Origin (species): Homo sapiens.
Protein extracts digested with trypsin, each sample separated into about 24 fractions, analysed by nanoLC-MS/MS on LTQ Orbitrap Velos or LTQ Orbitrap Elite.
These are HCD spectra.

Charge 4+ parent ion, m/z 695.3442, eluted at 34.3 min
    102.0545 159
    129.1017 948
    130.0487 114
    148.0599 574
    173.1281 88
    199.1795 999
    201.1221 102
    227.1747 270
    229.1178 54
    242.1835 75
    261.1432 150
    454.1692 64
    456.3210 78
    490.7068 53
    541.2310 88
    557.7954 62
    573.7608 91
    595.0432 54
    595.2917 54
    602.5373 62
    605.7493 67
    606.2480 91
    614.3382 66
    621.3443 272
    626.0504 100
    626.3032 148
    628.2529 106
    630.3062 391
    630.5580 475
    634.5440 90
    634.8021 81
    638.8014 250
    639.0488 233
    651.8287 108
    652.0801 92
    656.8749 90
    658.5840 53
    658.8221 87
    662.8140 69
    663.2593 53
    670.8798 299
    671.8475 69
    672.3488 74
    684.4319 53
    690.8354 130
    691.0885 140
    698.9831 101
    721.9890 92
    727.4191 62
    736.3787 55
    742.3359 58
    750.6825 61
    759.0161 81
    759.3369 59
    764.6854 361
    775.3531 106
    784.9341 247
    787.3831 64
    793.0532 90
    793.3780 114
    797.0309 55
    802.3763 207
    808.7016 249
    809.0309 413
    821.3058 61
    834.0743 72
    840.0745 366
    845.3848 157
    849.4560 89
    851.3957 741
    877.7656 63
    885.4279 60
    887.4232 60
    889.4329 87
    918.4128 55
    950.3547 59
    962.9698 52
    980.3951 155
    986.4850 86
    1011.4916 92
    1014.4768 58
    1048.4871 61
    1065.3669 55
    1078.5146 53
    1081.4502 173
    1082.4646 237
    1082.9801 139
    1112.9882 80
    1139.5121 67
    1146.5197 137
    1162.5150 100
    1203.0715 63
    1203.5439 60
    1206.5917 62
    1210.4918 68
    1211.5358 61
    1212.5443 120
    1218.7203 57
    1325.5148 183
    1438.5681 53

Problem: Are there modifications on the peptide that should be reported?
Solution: Affirmative: deamidation on N14.

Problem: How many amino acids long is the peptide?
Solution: Length: 24 residues.

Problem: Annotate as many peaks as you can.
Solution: 148.0599 -> y(1) +E, 261.1432 -> y(2) +L, 628.2529 -> y(5) +HDD, 980.3951 -> y(8) +SQH, 490.7068 -> y(8)++, 1081.4502 -> y(9) +T, 541.2310 -> y(9)++, 1210.4918 -> y(10) +E, 605.7493 -> y(10)++, 1325.5148 -> y(11) +N(deam), 663.2593 -> y(11)++, 698.9831 -> y(18)+++, 1212.5443 -> y(21)++ +TVE, 808.7016 -> y(21)+++, 851.3957 -> y(22)+++ +K, 638.8014 -> y(22)++++, 227.1747 -> b(2) +LI, 456.3210 -> b(4) +KT, 684.4319 -> b(6) +VE, 621.3443 -> b(11)++, 670.8798 -> b(12)++ +V, 727.4191 -> b(13)++ +I, 784.9341 -> b(14)++ +N(deam), 849.4560 -> b(15)++ +E, 840.0745 -> b(22)+++, 877.7656 -> b(23)+++ +L, 130.0487 -> y(1)-H2O, 1203.5439 -> y(21)-H2O++, 199.1795 -> a(2), 690.8354 -> precursor-H2O++++, 691.0885 -> precursor-NH3++++, 173.1281 -> internal TV-CO, 201.1221 -> internal TV, 229.1178 -> internal VE, 242.1835 -> internal IK, 102.0545 -> immonium E, 606.2480 -> y(10)++ iso1, 639.0488 -> y(22)++++ iso1, 809.0309 -> y(21)+++ iso1

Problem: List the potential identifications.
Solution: LIKTVETRDGQVIN(deam)ETSQHHDDLE
Confidence: very strong
Other contenders: none